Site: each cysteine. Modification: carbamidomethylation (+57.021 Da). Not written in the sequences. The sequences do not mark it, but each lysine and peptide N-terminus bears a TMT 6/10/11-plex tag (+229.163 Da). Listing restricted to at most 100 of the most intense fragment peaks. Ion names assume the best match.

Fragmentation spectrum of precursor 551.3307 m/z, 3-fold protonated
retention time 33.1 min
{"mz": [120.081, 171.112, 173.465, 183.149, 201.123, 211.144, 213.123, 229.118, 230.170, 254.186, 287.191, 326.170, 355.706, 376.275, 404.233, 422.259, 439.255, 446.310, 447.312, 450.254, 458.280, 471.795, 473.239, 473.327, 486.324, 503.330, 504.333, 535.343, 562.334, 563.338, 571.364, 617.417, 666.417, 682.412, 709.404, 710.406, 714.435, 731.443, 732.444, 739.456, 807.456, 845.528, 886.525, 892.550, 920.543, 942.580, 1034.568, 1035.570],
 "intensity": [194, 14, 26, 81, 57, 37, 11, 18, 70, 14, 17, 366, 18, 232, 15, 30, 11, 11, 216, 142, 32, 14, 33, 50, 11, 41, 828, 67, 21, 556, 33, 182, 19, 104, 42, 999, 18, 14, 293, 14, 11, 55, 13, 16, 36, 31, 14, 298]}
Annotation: 376.275 [y_1 +K], 447.312 [y_2 +A], 504.333 [y_3 +G], 617.417 [y_4 +L], 732.444 [y_5 +D], 845.528 [y_6 +L], 942.580 [y_7 +P], 471.795 [y_7++], 287.191 [b_1 +G], 450.254 [b_2 +Y], 563.338 [b_3 +I], 710.406 [b_4 +F], 807.456 [b_5 +P], 920.543 [b_6 +L], 1035.570 [b_7 +D], 486.324 [y_3-H2O], 714.435 [y_5-H2O], 422.259 [a_2], 535.343 [a_3], 682.412 [a_4], 892.550 [a_6], 171.112 [int LG], 183.149 [int PL-CO], 201.123 [int LD-CO], 211.144 [int PL], 229.118 [int LD], 326.170 [int PLD], 439.255 [int PLDL], 473.239 [int FPLD], 120.081 [imm. F], 230.170 [whole tag]
Best match: GYIFPLDLGAK (99%)
Modified residues: only the fixed ones | Error: -2.9 ppm | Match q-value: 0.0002 | Protein: D-2-hydroxyglutarate dehydrogenase, mitochondrial (CTHT_0069840, G0SHF5) | Protein's organism: Chaetomium thermophilum | Residues the ladder does not order: none

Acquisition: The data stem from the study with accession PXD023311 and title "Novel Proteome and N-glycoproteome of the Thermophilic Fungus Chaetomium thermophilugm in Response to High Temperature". Organism(s): Thermochaetoides thermophila. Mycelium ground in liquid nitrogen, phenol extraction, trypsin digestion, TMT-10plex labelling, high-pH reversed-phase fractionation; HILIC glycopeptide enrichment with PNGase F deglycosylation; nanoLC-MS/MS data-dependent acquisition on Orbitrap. Conditions of this sample: strain: CGMCC 3.17990; material: mycelium; medium: CCM medium; time: 3 days growth; temperature: 30, 50 and 55 °C mixed in one TMT set; fraction: 3. Protease for the digest: trypsin. Spectra were acquired by HCD fragmentation; the instrument was Q Exactive Plus.